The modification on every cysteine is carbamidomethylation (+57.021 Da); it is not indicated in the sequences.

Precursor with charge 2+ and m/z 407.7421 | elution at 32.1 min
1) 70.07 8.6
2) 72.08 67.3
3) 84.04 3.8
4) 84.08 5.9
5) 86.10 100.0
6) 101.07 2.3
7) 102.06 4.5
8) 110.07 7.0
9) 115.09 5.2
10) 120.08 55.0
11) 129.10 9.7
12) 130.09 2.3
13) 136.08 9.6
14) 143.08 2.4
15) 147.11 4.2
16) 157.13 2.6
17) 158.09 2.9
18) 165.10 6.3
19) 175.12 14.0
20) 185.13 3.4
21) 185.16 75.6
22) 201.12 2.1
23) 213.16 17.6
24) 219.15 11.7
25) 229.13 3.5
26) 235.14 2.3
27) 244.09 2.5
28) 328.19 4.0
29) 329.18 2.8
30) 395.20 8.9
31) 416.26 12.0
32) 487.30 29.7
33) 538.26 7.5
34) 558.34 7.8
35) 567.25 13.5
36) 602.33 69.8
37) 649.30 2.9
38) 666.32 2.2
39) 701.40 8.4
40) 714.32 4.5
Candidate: LVDAGIAR (confident)
Formula: C35H63N11O11
Calculated monoisotopic mass: 813.4709 Da
Matched intensity: 68%
Cleavages seen: 5 of 7
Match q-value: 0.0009
From protein: Alpha-2-macroglobulin family protein (F7D13_12445, A0ABX6EJY4)
Precursor neutral mass: 813.470 Da
What each peak is: 86.10 immonium L/I | 185.16 a2 | 602.33 y6 | 72.08 immonium V | 487.30 y5 | 213.16 b2 | 175.12 y1 | 416.26 y4 | 701.40 y7 | 328.19 b3 | 229.13 y2-NH3 | 185.13 internal IA | 158.09 y1-NH3 | 157.13 internal IA-CO | 244.09 internal DAG

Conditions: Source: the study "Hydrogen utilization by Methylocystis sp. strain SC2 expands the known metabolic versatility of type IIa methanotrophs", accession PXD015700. The sample analysed here came from Methylocystis hydrogenophila. Sample conditions: strain: SC2; material: cells. Digestion was done with trypsin. Instrument: Q Exactive.